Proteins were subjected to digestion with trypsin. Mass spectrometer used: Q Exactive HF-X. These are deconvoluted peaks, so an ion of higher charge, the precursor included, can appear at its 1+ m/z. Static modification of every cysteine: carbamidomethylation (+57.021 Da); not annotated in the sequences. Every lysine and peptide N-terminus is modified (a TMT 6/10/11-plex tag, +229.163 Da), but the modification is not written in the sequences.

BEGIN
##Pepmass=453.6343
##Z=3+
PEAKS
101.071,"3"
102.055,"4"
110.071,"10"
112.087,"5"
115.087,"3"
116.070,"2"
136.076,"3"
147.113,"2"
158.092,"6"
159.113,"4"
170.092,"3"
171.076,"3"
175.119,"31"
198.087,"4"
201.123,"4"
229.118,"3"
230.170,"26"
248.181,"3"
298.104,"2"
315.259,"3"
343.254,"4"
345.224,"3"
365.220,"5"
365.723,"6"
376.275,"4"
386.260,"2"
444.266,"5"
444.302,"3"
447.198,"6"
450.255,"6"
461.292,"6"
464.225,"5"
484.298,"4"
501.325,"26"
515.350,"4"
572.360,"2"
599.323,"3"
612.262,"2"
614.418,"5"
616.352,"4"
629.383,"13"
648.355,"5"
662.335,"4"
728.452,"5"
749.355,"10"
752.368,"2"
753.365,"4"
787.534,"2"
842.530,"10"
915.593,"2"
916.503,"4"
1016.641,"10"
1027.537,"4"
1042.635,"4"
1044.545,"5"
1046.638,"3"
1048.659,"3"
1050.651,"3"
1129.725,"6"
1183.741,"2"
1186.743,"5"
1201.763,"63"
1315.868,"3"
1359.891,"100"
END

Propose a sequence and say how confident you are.
- LTQGVVKR - secure

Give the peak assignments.
immonium Q = 101.071, immonium R-NH3 = 112.087, y1-NH3 = 158.092, y1 = 175.119, tag ion = 230.170, a1 = 315.259, b1 = 343.254, b2 = 444.302, y2-NH3 = 515.350, b3 = 572.360, y3-NH3 = 614.418, b4 = 629.383, b5 = 728.452, y5 = 787.534, y6 = 915.593, y7 = 1016.641

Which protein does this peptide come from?
NEDD8-activating enzyme E1 catalytic subunit (UBA3, Q8TBC4), residues 301 to 308.

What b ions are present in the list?
b1, b2, b3, b4 and b5.